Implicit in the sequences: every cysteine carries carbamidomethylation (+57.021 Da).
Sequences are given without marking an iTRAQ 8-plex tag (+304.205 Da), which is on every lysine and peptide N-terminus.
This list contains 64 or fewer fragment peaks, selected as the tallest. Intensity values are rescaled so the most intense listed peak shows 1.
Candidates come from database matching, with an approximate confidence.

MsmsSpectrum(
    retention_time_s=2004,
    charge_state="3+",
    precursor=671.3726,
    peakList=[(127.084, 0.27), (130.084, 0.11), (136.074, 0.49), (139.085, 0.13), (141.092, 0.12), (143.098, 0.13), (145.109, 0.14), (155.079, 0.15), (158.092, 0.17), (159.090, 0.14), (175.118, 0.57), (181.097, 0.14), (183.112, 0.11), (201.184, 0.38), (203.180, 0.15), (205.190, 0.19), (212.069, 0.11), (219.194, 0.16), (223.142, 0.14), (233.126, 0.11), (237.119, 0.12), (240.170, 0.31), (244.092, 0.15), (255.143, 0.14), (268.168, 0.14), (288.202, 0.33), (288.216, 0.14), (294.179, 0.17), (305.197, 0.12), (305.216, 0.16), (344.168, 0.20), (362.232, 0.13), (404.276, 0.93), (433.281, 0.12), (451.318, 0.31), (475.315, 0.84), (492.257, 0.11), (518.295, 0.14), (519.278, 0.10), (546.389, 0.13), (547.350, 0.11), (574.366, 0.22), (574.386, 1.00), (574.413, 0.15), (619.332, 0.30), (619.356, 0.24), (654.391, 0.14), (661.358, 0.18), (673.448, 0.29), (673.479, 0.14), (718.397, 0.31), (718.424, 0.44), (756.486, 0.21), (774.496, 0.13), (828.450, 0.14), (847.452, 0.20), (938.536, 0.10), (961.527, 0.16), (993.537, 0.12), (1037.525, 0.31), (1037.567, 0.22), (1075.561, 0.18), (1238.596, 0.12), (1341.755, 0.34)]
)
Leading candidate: VAVVTYNNEVTTEIR
Confidence: 0.99
Not ruled out: none found
PTMs: only the fixed ones; Chemical formula: C81[13C]7H146N23[15N]O29; Explained intensity: 44%; Backbone bonds with an ion: 11 of 14; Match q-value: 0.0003; Source protein: Collagen type VI alpha 3 chain (COL6A3, A0ABI7X184); Residues: 2239-2253; Species: Felis catus
Annotated peaks:
| m/z | ion |
|---|---|
| 175.118 | y1 |
| 288.202 | y2 |
| 518.295 | y4 |
| 619.332 | y5 |
| 718.397 | y6 |
| 847.452 | y7 |
| 1238.596 | y10 |
| 404.276 | b1 |
| 475.315 | b2 |
| 574.386 | b3 |
| 673.448 | b4 |
| 774.496 | b5 |
| 158.092 | y1-NH3 |
| 756.486 | b5-H2O |
| 546.389 | a3 |
| 244.092 | internal NE |
| 136.074 | Y immonium |

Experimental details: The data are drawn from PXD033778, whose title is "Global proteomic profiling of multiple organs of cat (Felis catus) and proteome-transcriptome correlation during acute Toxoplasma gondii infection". Species of origin: Felis catus. The digest was prepared with trypsin. The instrument used was TripleTOF 5600.